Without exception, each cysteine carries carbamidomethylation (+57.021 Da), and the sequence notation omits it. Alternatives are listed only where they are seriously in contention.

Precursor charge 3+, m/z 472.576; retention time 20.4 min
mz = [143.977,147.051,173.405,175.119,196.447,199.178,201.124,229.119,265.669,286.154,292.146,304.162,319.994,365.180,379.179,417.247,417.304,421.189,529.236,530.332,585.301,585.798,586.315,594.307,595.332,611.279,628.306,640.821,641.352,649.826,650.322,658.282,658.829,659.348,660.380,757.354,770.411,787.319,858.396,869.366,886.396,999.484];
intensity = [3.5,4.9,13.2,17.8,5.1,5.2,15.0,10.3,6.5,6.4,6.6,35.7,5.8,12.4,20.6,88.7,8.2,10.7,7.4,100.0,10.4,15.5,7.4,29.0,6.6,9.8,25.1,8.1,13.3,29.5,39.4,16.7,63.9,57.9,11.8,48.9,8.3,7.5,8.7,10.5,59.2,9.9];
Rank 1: VERENEELLER
Posterior probability: 0.99
Modified residues: none
Elemental formula: C58H98N18O23
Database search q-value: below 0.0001
Measured neutral mass: 1414.706 Da
Annotation: {"175.12": "y1", "201.12": "a2", "229.12": "b2", "265.67": "y4^2+", "286.15": "y2-18", "304.16": "y2", "379.18": "b6^2+", "417.25": "y3", "529.24": "int(EREN)", "530.33": "y4", "585.30": "y9-18^2+", "585.80": "y9-17^2+", "594.31": "y9^2+", "611.28": "b5-17", "628.31": "b5", "649.83": "y10-18^2+", "650.32": "y10-18^2+ M+1", "658.83": "y10^2+", "757.35": "b6", "770.41": "y6-18", "858.40": "a7", "869.37": "b7-17", "886.40": "b7", "999.48": "b8"}

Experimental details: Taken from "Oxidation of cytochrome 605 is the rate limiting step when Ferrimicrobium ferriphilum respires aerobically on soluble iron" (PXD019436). The biological source of the sample is Ferrimicrobium acidiphilum DSM 19497. For digestion, trypsin was used. The measurements used Orbitrap Fusion as the mass spectrometer and HCD for fragmentation.